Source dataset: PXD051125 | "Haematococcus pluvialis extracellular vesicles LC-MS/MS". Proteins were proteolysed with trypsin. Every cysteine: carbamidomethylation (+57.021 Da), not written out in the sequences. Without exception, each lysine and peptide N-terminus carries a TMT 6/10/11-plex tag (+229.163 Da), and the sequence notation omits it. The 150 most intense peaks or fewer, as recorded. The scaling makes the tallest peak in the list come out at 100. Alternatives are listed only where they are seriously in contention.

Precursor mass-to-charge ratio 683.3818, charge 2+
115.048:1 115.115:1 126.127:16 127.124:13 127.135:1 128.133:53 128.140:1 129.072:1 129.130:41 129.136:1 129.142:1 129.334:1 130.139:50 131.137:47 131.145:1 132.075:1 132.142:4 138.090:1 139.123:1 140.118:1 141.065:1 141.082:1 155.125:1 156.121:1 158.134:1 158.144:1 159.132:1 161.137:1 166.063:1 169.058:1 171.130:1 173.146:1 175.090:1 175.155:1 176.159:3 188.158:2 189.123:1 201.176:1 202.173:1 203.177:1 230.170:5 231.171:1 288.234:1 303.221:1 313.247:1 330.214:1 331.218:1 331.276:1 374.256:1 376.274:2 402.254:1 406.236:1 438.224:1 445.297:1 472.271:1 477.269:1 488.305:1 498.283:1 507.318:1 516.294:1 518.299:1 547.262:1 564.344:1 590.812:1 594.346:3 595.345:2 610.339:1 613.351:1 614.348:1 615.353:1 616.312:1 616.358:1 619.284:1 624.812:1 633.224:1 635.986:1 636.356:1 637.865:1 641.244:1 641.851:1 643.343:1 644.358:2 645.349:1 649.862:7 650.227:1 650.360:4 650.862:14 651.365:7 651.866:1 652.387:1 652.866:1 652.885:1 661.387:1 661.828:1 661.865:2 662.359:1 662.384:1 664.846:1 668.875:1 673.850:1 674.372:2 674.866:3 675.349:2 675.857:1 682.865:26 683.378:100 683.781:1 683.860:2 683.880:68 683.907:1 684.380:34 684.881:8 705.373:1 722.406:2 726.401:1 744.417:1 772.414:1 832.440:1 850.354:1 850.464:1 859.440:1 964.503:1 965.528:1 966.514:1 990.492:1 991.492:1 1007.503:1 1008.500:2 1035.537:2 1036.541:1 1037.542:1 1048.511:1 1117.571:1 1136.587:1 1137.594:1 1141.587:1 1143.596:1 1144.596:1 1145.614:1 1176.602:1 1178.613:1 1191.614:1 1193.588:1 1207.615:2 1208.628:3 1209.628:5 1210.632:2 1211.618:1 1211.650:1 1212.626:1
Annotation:
* 126.127 = tag reporter
* 127.124 = tag reporter
* 127.135 = tag reporter
* 128.133 = tag reporter
* 128.140 = tag reporter
* 129.130 = tag reporter
* 129.136 = tag reporter
* 129.142 = tag reporter
* 130.139 = tag reporter
* 131.137 = tag reporter
* 131.145 = tag reporter
* 132.142 = tag reporter iso1
* 230.170 = cleaved tag
* 231.171 = cleaved tag iso1
* 303.221 = a(1)
* 331.218 = b(1)
* 374.256 = a(2)
* 376.274 = y(1)
* 402.254 = b(2)
* 488.305 = a(3)
* 498.283 = b(3)-H2O
* 507.318 = y(2)
* 516.294 = b(3)
* 594.346 = y(3)
* 595.345 = y(3) iso1
* 616.358 = a(4)
* 644.358 = b(4)
* 674.372 = precursor-H2O^2+
* 674.866 = precursor-NH3^2+
* 683.378 = precursor^2+
* 683.880 = precursor^2+ iso1
* 684.380 = precursor^2+ iso2
* 684.881 = precursor^2+ iso3
* 705.373 = y(4)-NH3
* 722.406 = y(4)
* 744.417 = a(5)
* 772.414 = b(5)
* 832.440 = y(5)-H2O
* 850.464 = y(5)
* 859.440 = b(6)
* 964.503 = y(6)
* 990.492 = b(7)
* 991.492 = b(7) iso1
* 1035.537 = y(7)
* 1036.541 = y(7) iso1
* 1037.542 = y(7) iso2
Leading candidate: TANQQSMK
Estimated confidence: 99%
Elemental formula: C51[13C]8H102N14[15N]2O18S | Calculated mass: 1364.7488 Da | Error: +0.2 ppm | Intensity explained: 78% | Cleavages seen: 7 of 7 | Source protein: Large ribosomal subunit protein bL20c (rpl20, A0A0S2IDD6) | Precursor neutral mass: 1364.749 Da | Stretches of unproven order: none